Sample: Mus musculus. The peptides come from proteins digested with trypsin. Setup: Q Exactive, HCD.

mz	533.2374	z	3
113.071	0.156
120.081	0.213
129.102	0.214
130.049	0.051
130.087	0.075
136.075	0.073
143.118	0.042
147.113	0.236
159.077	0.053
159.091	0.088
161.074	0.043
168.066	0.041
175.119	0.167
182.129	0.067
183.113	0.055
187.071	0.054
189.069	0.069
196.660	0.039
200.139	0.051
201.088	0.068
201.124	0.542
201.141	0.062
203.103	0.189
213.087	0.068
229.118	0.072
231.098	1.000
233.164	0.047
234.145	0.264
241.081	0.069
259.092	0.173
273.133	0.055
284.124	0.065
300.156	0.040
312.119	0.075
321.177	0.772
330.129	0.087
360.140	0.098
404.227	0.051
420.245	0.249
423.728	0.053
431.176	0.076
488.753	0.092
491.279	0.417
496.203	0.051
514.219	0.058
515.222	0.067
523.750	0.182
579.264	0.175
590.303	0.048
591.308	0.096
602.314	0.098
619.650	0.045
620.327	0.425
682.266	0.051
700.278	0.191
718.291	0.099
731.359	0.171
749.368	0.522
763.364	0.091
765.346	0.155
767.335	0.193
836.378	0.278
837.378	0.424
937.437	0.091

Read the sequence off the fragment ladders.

Precursor neutral mass is 1596.690 Da (m/z 533.2374, charge state 3+).

Series: y; read from: C-terminus; start: water plus a proton (19.018):
y1 147.113: +128.095 = K
y2 234.145: +87.032 = S
y3 321.177: +87.032 = S
y4 420.245: +99.068 = V
y5 491.279: +71.034 = A
y6 620.327: +129.048 = E
y7 749.368: +129.041 = E
y9 937.437: +188.069 = maybe G + M, or S + T; order not shown
Spacing between the final y ion and MH+: 660.26 = a gap (residues unknown)

b series, N-terminal residue first, counted from a proton (1.007):
b2 231.098: +230.091 = maybe E + T, or M + V; order not shown
b3 360.140: +129.042 = E
b4 431.176: +71.036 = A
b 718.291: +287.115 = maybe T + W; order not shown

Across the two ladders, b 431.176 to the complement of y 937.437: 230.09 = maybe E + T, or M + V; order not shown
Across the two ladders, b 718.291 to the complement of y 937.437: 57.02 = G
Across the two ladders, b 718.291 to the complement of y 749.368: 131.05 = M

Together the steps give [gap 230.091]EA[gap 230.09]GMEEAVSSK, with each open stretch written as its mass.

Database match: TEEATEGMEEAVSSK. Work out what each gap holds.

230.091 = TE (calculated 230.090)
230.09 = TE (calculated 230.090)
Total: 1596.682 Da calculated, 1596.690 Da from the precursor.

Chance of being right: 0.99
Annotated peaks: 147.113 y1, 234.145 y2, 321.177 y3, 420.245 y4, 491.279 y5, 620.327 y6, 749.368 y7, 937.437 y9, 231.098 b2, 360.140 b3, 431.176 b4, 718.291 b7, 129.102 y1-H2O, 130.087 y1-NH3, 602.314 y6-H2O, 731.359 y7-H2O, 213.087 b2-H2O, 514.219 b5-H2O, 700.278 b7-H2O, 203.103 a2, 159.077 EG-CO internal, 161.074 GM-CO internal, 187.071 EG internal, 189.069 GM internal, 201.088 EA internal, 241.081 EE-H2O internal, 259.092 EE internal, 312.119 EEA-H2O internal, 330.129 EEA internal
Probably mixed in: DIAWTEDSK, 2+, precursor 532.75. Ions: 229.118 b2, 300.156 b3, 579.264 y5, 765.346 y6, 836.378 y7